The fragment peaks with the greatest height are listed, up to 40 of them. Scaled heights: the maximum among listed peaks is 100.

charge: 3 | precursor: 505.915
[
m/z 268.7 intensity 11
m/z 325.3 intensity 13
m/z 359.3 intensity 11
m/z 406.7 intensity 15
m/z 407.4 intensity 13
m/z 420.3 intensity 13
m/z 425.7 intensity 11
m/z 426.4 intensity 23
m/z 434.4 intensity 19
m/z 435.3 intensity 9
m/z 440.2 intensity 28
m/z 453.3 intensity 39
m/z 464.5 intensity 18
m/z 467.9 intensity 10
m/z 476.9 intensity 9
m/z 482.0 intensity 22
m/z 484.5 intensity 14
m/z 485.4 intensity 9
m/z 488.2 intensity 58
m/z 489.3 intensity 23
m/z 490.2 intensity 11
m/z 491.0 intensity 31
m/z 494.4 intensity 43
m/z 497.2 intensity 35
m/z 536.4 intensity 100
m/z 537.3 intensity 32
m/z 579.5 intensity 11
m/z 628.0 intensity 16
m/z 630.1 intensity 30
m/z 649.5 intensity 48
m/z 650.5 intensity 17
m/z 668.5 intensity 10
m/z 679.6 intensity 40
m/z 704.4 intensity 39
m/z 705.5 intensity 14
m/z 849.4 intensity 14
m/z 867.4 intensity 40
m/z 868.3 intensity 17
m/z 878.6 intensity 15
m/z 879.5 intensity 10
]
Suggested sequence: ASVTTEDYINFQK
ID confidence: near certain, 99%
Modified residues: none
Theoretical neutral mass: 1514.7253 Da
Matched intensity: 58%
Cleavages seen: 7 of 12
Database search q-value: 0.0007
Observed mass: 1514.723 Da
Annotation: {"536.4": "y4", "649.5": "y5", "867.4": "b8", "679.6": "y11²⁺", "704.4": "b7", "537.3": "y4 M+1", "491.0": "b9²⁺", "630.1": "y10²⁺", "482.0": "b9-H2O²⁺", "434.4": "b8²⁺", "464.5": "y7²⁺", "868.3": "b8 M+1", "650.5": "y5 M+1", "406.7": "y6²⁺", "849.4": "b8-H2O", "705.5": "b7 M+1", "325.3": "y5²⁺", "268.7": "y4²⁺", "579.5": "y9²⁺", "359.3": "b4"}

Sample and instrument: The sample material stems from Clostridioides difficile 050-P50-2011. Proteolysis was carried out with trypsin. Instrument and fragmentation method: LTQ Orbitrap Elite, CID. Low-resolution MS/MS; allow 0.5 m/z on fragment masses.